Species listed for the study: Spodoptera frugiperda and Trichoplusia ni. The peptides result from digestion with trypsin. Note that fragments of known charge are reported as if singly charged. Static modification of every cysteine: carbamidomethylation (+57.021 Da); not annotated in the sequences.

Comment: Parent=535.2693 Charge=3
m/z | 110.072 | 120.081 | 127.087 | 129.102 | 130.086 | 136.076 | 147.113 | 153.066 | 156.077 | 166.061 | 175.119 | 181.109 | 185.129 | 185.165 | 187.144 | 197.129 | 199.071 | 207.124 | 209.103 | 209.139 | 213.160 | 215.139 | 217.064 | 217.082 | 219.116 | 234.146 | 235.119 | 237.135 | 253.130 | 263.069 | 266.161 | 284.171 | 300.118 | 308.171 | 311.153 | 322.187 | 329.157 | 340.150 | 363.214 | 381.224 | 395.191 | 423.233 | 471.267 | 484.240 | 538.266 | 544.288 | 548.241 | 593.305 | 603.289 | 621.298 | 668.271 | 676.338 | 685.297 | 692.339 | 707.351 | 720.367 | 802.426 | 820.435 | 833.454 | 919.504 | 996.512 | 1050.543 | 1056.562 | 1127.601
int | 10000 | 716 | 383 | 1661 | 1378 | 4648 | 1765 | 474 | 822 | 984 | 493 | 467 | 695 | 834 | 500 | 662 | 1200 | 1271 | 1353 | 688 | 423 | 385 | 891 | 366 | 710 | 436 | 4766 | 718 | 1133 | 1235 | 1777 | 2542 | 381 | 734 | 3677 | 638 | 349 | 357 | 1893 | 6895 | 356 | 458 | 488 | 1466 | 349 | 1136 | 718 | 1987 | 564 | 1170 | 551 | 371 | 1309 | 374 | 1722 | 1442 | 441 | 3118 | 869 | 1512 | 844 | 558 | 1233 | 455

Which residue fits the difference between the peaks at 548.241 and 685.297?
With a residue mass of 137.059, histidine (H) matches the gap of 137.056.

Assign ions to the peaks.
y1 +K: 147.113
y2 +H: 284.171
y3 +P: 381.224
y4 +Y: 544.288
y5 +Y: 707.351
y6 +L: 820.435
y7 +V: 919.504
y8 +H: 1056.562
y9 +A: 1127.601
b2 +M[+15.9949]D: 263.069
b5 +TLA: 548.241
b6 +H: 685.297
y1-H2O: 129.102
y1-NH3: 130.086
y2-H2O: 266.161
y3-H2O: 363.214
y12-NH3^2: 720.367
b2-CH4SO: 199.071
b3-CH4SO: 300.118
b5-CH4SO: 484.240
b6-CH4SO: 621.298
b8-CH4SO: 833.454
b9-CH4SO: 996.512
b10-H2O^2: 603.289
int. AH-CO: 181.109
int. LA: 185.129
int. VL-CO: 185.165
int. TL-CO: 187.144
int. TL-H2O: 197.129
int. PH-CO: 207.124
int. AH: 209.103
int. HV-CO: 209.139
int. VL: 213.160
int. TL: 215.139
int. DT: 217.082
int. PH: 235.119
int. HV: 237.135
int. AHV: 308.171
int. LAH: 322.187
int. TLAH: 423.233
immonium H: 110.072
immonium Y: 136.076

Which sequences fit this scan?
{"M[+15.9949]DTLAHVLYYPHK": 0.99}

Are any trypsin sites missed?
Missed cleavages: none.

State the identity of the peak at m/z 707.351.
Ion: y5. m/z: 707.351. Corresponds to the last 5 residues (YYPHK), charge 1+.

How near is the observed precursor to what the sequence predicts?
The calculated m/z comes out at 535.2694, for an error of -0.2 ppm.

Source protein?
DNA-directed RNA polymerase subunit beta (LOC118273727, A0A2H1WJP6, Spodoptera frugiperda), residues 745 to 757 (shared; other genes: 1).